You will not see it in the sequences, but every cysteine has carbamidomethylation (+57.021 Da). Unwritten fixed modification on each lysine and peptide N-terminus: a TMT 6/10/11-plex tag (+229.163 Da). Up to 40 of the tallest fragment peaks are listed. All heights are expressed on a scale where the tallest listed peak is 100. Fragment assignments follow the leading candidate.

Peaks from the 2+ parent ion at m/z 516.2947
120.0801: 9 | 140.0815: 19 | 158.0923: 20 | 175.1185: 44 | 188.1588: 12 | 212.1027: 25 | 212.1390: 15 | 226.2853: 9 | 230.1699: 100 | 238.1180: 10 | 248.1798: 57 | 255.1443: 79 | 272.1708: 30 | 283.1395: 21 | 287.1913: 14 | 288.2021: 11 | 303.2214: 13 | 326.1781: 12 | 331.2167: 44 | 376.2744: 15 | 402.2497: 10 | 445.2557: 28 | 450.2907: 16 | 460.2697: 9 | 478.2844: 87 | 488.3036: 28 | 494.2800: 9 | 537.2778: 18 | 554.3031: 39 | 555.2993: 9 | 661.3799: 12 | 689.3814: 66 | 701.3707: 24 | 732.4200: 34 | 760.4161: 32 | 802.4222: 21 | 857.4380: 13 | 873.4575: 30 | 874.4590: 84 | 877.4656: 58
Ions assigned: y1 at 175.12, y2 at 272.17, y5 at 554.30, y6 at 701.37, b1 at 331.22, b2 at 478.28, b4 at 689.38, b5 at 760.42, y1-NH3 at 158.09, y2-NH3 at 255.14, y3-NH3 at 326.18, y5-NH3 at 537.28, b2-H2O at 460.27, a1 at 303.22, a2 at 450.29, a5 at 732.42, PN internal at 212.10, PNA internal at 283.14, imm. F at 120.08, tag ion at 230.17
Peptide: TFPNAPR
Chance of being right: 0.95
Modified residues: only the fixed ones
Elemental formula: C44[13C]4H75N12[15N]O12
Theoretical neutral mass: 1030.5763 Da
Matched intensity: 61%
Backbone bonds with an ion: 5 of 6
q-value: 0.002
Protein match: Zinc finger protein 668 (ZNF668, Q96K58)
Residues: 30-36
Protein's organism: Homo sapiens
Order not shown by the fragments: P3-N4

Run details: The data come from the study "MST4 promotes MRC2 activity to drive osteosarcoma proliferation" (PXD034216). The sample material stems from Homo sapiens. Sample conditions: strain: SaOS-2; material: osteosarcoma cells; tmt mix: MST4 overexpression and empty vector control, three replicates each. Proteolysis was carried out with trypsin. MS instrument: Orbitrap Fusion | fragmentation: HCD.